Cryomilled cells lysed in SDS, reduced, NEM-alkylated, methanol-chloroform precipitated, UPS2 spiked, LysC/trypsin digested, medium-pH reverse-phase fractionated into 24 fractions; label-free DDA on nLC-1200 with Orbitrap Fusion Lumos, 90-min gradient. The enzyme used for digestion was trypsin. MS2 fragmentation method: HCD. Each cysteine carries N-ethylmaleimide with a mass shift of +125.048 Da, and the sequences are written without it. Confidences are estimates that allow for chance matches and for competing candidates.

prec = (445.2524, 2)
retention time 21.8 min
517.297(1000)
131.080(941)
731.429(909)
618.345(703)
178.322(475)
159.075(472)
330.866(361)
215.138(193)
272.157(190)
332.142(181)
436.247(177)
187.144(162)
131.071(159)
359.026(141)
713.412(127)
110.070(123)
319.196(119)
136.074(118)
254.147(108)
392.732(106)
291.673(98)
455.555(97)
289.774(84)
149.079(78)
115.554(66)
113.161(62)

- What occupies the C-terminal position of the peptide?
  Lysine, written K.

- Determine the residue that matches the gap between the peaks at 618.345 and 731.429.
  The two peaks differ by 113.084; this matches leucine or isoleucine (L/I), residue mass 113.084.

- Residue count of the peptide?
  Length: 9 residues.

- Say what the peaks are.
  y3 319.196, y5 517.297, y6 618.345, y7 731.429, b2 159.075, b3 272.157, y7-H2O 713.412, y8-H2O²⁺ 392.732, b3-H2O 254.147, a2 131.080, parent-H2O²⁺ 436.247, internal LT-CO 187.144, internal LT 215.138

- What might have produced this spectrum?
  - SALTPTTAK | almost certain